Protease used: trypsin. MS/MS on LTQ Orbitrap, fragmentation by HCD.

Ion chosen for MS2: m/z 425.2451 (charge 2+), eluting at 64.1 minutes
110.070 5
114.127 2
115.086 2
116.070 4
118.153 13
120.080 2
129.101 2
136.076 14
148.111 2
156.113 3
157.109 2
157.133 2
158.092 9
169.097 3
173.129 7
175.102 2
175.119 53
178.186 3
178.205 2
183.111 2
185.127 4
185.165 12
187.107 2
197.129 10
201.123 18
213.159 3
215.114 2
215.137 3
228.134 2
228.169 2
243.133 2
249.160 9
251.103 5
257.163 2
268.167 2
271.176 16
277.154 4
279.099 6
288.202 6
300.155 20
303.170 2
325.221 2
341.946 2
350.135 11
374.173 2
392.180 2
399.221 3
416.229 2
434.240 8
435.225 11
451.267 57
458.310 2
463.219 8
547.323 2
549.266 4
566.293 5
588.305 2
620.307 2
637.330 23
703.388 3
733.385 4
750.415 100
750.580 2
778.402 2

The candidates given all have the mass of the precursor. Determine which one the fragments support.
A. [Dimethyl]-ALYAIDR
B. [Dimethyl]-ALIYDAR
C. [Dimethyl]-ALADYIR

C, peptide [Dimethyl]-ALADYIR.

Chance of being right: 85%
Other candidates: [Dimethyl]-AIADYLR, probability 5%
Assignments under the best match: 136.076 -> imm Y | 157.109 -> y1-H2O | 157.133 -> int LA-CO | 158.092 -> y1-NH3 | 175.119 -> y1 | 185.127 -> int LA | 185.165 -> a2 | 213.159 -> b2 | 249.160 -> int YI-CO | 251.103 -> int DY-CO | 271.176 -> y2-NH3 | 277.154 -> int YI | 279.099 -> int DY | 288.202 -> y2 | 300.155 -> int LAD | 350.135 -> int ADY | 392.180 -> int DYI | 399.221 -> b4 | 434.240 -> y3-NH3 | 451.267 -> y3 | 463.219 -> int LADY | 549.266 -> y4-NH3 | 566.293 -> y4 | 620.307 -> y5-NH3 | 637.330 -> y5 | 733.385 -> y6-NH3 | 750.415 -> y6